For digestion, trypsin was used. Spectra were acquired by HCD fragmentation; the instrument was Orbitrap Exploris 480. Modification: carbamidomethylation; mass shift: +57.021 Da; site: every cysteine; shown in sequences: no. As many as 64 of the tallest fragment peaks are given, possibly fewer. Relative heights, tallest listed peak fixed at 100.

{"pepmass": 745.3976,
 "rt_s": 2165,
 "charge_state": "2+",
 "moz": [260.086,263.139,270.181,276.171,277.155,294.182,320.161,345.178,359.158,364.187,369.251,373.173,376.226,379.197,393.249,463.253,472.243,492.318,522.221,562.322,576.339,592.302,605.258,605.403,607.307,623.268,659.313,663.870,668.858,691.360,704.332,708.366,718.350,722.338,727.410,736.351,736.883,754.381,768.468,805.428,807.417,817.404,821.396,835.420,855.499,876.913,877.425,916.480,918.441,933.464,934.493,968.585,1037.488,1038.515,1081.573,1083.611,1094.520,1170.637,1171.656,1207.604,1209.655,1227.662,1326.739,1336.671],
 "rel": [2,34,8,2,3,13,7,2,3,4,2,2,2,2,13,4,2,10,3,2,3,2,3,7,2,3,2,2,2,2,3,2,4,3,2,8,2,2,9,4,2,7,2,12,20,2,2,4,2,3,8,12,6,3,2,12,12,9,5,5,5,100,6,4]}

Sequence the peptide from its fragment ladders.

The 2+ precursor at m/z 745.3976 corresponds to a neutral mass of 1488.781 Da.

y fragments, read from the C-terminus, starting with one water and one proton (19.018):
y2 294.182: +275.164 = a gap that fits F + K (order open)
y3 393.249: +99.067 = V
y4 492.318: +99.069 = V
y5 605.403: +113.085 = L/I
y6 768.468: +163.065 = Y
y7 855.499: +87.031 = S
y8 968.585: +113.086 = L/I
y9 1083.611: +115.026 = D
y10 1170.637: +87.026 = S
y11 1227.662: +57.025 = G
y12 1326.739: +99.077 = V
The last y ion falls 163.05 short of MH+, which corresponds to Y

b ladder, read from the N-terminal end, beginning with a proton (1.007):
b2 263.139: +262.132 = a gap that fits V + Y (order open)
b3 320.161: +57.022 = G
b5 522.221: +202.060 = a gap that fits A + M, or D + S (order open)
b7 722.338: +200.117 = a gap that fits L/I + S, or T + V (order open)

Together the steps give YVGSDLSYLVV<gap 275.164>, with each open stretch written as its mass. L is written for L/I.

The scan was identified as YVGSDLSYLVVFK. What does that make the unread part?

- FK: calculated 275.163, observed 275.164
The whole peptide comes to 1488.786 Da, against 1488.781 measured.

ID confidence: 99%
Peak annotations:
- 1227.66: y11
- 263.14: b2
- 855.50: y7
- 294.18: y2
- 393.25: y3
- 1083.61: y9
- 968.59: y8
- 492.32: y4
- 768.47: y6
- 1170.64: y10
- 320.16: b3
- 605.40: y5
- 1326.74: y12
- 1209.66: y11-H2O
- 463.25: int(SYLV)
- 364.19: int(LSY)
- 359.16: int(VGSD)
- 704.33: b7-H2O
- 722.34: b7
- 277.16: y2-NH3
- 522.22: b5
- 260.09: int(GSD)
- 376.23: y3-NH3
- 736.88: prec-NH3²⁺
- 663.87: y12²⁺
- 373.17: int(GSDL)
- 276.17: y2-H2O